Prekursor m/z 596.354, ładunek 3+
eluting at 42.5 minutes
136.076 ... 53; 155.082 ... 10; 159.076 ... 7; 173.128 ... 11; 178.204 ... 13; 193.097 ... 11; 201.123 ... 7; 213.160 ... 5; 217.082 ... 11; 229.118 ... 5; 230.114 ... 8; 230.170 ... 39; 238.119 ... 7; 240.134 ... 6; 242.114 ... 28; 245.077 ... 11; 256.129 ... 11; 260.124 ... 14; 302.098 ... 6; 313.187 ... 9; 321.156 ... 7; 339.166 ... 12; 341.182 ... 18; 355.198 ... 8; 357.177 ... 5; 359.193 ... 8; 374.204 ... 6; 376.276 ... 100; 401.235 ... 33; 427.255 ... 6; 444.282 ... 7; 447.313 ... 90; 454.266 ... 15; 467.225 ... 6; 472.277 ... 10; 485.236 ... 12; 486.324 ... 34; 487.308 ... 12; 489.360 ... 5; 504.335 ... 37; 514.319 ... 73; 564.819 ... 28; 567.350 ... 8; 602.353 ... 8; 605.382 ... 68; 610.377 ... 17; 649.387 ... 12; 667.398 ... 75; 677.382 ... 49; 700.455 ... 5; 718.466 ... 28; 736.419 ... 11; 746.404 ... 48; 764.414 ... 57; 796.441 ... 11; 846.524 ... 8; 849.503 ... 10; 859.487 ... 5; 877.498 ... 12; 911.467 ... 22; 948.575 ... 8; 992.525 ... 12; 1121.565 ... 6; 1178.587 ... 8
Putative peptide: TGTVLIPGTTQLTQK[TMT6plex] (confident, 99%)
Modified residues: a TMT 6/10/11-plex tag on K15
Formula: C76[13C]4H140N19[15N]O25
Monoisotopic mass: 1786.0403 Da
Share of listed intensity explained: 38%
Bond coverage: 9 of 14
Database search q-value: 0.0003
From protein: Acyl-coenzyme A synthetase ACSM3, mitochondrial (Acsm3, Q3UNX5)
Taxon: Mus musculus
Measured neutral mass: 1786.040 Da
Annotation: 376.276: y1, 504.335: y2, 605.382: y3, 718.466: y4, 846.524: y5, 159.076: b2, 260.124: b3, 359.193: b4, 472.277: b5, 486.324: y2-H2O, 487.308: y2-NH3, 700.455: y4-H2O, 649.387: y10-H2O++, 242.114: b3-H2O, 341.182: b4-H2O, 454.266: b5-H2O, 567.350: b6-H2O, 444.282: a5, 238.119: int. PGT-H2O, 256.129: int. PGT, 357.177: int. PGTT, 485.236: int. PGTTQ, 230.170: whole tag

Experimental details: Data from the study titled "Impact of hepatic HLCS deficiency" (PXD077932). The sample was prepared from Mus musculus. Study of how liver-specific loss of the biotin ligase Hlcs, which removes all biotin-dependent carboxylation, changes the liver proteome. Livers of 24 h fasted Hlcs floxed mice injected with eGFP (control) or iCre virus were pooled in one TMT 10-plex set and fractionated into 24 fractions. Conditions of this sample: run type: fraction series; material: liver; genotype: Hlcs floxed; time: 24 h fasted; tmt mix: eGFP-injected control and iCre-injected Hlcs liver knockout; fraction: 2. Proteins were proteolysed with trypsin. Recorded with HCD fragmentation (instrument: Orbitrap Fusion Lumos).